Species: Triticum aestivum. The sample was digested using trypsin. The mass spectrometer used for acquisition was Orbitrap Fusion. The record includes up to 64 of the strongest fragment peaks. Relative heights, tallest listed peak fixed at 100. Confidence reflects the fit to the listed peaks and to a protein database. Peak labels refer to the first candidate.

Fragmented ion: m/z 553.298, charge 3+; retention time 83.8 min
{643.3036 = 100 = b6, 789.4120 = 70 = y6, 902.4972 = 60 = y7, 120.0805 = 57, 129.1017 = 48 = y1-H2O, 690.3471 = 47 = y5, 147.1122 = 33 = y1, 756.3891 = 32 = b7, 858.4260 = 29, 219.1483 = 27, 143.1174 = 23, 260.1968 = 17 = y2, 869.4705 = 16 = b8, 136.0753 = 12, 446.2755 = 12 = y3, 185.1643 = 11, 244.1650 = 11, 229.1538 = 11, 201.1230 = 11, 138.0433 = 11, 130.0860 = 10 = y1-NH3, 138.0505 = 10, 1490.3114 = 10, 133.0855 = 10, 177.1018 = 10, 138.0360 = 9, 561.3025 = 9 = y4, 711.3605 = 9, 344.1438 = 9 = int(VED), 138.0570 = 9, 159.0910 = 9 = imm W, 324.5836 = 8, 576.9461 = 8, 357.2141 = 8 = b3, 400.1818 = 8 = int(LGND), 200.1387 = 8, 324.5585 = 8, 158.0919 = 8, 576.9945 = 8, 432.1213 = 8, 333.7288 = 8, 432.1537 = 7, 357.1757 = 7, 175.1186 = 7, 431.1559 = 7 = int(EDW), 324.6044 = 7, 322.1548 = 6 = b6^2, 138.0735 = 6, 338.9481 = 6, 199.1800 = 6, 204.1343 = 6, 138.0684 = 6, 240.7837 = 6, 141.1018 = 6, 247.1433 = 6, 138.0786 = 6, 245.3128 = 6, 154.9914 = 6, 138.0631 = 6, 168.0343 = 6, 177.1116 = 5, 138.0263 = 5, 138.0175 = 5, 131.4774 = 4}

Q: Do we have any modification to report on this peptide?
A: No, there is none to report.

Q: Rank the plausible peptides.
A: DKLGNDILVEDWLK (0.99)